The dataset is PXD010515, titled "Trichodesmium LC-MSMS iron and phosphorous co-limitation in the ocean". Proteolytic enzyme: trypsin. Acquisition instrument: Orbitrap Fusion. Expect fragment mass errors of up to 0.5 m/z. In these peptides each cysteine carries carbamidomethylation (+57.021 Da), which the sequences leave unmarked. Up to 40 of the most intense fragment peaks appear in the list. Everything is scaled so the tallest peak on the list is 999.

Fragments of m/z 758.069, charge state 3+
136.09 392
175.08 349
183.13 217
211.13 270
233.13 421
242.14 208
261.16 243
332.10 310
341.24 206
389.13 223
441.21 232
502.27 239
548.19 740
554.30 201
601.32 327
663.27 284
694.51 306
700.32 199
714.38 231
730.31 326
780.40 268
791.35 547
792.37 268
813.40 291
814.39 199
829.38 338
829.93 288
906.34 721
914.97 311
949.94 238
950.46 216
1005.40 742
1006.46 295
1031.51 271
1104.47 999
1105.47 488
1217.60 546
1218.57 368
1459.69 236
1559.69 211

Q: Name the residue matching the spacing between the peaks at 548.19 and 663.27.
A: A gap of 115.08 fits aspartate (D), residue mass 115.03.

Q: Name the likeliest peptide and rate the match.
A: IPYAGIVVNQIVVDKDGNSDR
Estimated probability: 99%

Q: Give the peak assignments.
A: 175.08 is y1+ +R, 548.19 is y5+, 663.27 is y6+ +D, 332.10 is y6++, 791.35 is y7+ +K, 906.34 is y8+ +D, 1005.40 is y9+ +V, 1104.47 is y10+ +V, 1217.60 is y11+ +I, 1459.69 is y13+ +NQ, 730.31 is y13++, 829.38 is y15++ +VV, 914.97 is y17++ +GI, 949.94 is y18++ +A, 1031.51 is y19++ +Y, 211.13 is b2+ +IP, 502.27 is b5+ +YAG, 714.38 is b7+ +IV, 813.40 is b8+ +V, 183.13 is a2+, 136.09 is Imm-Y, 792.37 is y7+ iso1, 1006.46 is y9+ iso1, 1105.47 is y10+ iso1, 1218.57 is y11+ iso1